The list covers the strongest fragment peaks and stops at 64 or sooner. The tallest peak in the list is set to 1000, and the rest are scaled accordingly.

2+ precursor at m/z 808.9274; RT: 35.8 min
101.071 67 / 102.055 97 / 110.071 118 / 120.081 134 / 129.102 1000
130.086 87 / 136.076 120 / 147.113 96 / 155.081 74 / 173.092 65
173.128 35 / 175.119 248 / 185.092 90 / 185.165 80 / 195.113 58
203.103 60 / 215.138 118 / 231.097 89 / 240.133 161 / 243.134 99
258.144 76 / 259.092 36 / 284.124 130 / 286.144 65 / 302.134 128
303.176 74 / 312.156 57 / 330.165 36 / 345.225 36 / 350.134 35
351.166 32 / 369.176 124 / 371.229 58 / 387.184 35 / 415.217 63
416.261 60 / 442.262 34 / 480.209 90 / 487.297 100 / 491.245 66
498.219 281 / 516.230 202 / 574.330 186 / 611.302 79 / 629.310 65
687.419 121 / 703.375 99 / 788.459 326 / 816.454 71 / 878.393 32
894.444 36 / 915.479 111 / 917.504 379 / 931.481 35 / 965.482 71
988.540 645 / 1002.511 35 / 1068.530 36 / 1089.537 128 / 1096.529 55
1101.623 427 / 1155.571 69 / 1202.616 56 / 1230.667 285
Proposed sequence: EEKELAATIDTLQR
Est. probability: 0.98
Modified residues: none | Mass error: -0.9 ppm | Measured neutral mass: 1615.840 Da | Residues whose order the peaks leave open: A7-T11
Explained peaks:
  101.071 Q immonium
  102.055 a1
  175.119 y1
  231.097 a2
  259.092 b2
  303.176 y2
  312.156 internal TID-H2O
  330.165 internal TID
  369.176 b3-H2O
  371.229 internal KEL
  387.184 b3
  416.261 y3
  442.262 internal KELA
  498.219 b4-H2O
  516.230 b4
  611.302 b5-H2O
  629.310 b5
  917.504 y8
  988.540 y9
  1101.623 y10
  1230.667 y11

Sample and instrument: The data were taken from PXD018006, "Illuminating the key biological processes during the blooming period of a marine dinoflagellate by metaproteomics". Organism: Prorocentrum donghaiense. The protease here was trypsin. Recorded with HCD fragmentation (instrument: Q Exactive HF).